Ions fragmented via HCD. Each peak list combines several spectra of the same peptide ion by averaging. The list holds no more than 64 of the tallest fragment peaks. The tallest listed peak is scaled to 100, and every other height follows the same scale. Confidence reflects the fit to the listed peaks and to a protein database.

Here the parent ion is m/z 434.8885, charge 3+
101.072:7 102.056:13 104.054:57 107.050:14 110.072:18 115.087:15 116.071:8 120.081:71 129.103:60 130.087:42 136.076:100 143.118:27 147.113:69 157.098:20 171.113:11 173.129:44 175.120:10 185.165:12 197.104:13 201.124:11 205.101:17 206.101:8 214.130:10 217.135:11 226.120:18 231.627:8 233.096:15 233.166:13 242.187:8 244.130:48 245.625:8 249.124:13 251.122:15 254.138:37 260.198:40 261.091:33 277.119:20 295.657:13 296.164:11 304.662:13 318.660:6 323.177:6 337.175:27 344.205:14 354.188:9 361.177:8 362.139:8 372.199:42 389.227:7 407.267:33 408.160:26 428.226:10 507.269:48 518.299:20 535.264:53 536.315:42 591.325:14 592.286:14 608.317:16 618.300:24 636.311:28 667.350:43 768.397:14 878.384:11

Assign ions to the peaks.
- 147.113: y1 +K
- 260.198: y2 +L
- 407.267: y3 +F
- 536.315: y4 +E
- 667.350: y5 +M
- 768.397: y6 +T
- 214.130: b2 +GR
- 372.199: b4 +AS
- 535.264: b5 +Y
- 636.311: b6 +T
- 318.660: b6++
- 129.103: y1-H2O
- 130.087: y1-NH3
- 242.187: y2-H2O
- 518.299: y4-H2O
- 197.104: b2-NH3
- 354.188: b4-H2O
- 618.300: b6-H2O
- 878.384: b8-H2O
- 344.205: a4
- 507.269: a5
- 608.317: a6
- 205.101: internal TM-CO
- 233.096: internal TM
- 249.124: internal EF-CO
- 261.091: internal ME
- 277.119: internal EF
- 362.139: internal TME
- 408.160: internal MEF
- 102.056: E immonium
- 104.054: M immonium
- 120.081: F immonium
- 136.076: Y immonium

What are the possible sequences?
GRASYTMEFLK
Reliability: near certain

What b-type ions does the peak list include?
b2, b4, b5 and b6.

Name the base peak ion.
Ion Y immonium is the peak at m/z 136.076: the immonium ion of tyrosine.